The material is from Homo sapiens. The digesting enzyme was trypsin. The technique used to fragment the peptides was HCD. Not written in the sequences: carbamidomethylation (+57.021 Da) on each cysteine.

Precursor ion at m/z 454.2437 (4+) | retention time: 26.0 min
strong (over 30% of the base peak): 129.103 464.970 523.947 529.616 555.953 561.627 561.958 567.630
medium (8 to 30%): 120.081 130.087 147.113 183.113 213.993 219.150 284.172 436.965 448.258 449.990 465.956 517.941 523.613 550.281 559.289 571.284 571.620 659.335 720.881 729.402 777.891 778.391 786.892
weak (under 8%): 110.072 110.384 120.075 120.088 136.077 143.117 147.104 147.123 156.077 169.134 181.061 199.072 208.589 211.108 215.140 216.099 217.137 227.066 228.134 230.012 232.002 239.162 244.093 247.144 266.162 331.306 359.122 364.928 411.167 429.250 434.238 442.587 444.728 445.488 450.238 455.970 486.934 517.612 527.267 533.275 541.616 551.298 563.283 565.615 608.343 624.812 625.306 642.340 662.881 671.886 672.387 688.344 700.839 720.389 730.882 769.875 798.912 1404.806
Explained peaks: 147.11 is y1 +K; 284.17 is y2 +H; 688.34 is y5 +EFQ; 551.30 is y8²⁺ +REK; 671.89 is y10²⁺ +LK; 448.26 is y10³⁺; 729.40 is y11²⁺ +D; 529.62 is y12³⁺ +E; 567.63 is y13³⁺ +N; 228.13 is b2 +LN; 129.10 is y1-H2O; 130.09 is y1-NH3; 266.16 is y2-H2O; 662.88 is y10-H2O²⁺; 720.39 is y11-H2O²⁺; 720.88 is y11-NH3²⁺; 211.11 is b2-NH3; 449.99 is precursor-NH3⁴⁺; 359.12 is internal NED; 533.28 is internal KEFQ; 110.07 is imm H; 120.08 is imm F; 450.24 is precursor-NH3⁴⁺+i; 672.39 is y10²⁺+i
Possible sequences:
- LNEDLKREKEFQHK (very high)
Modified residues: none
Bond coverage: 8 of 13
Protein: Leucine-rich repeat-containing protein 39 (LRRC39, Q96DD0)
Observed mass: 1812.946 Da
Order not shown by the fragments: L5-K6, R7-K9, E10-Q12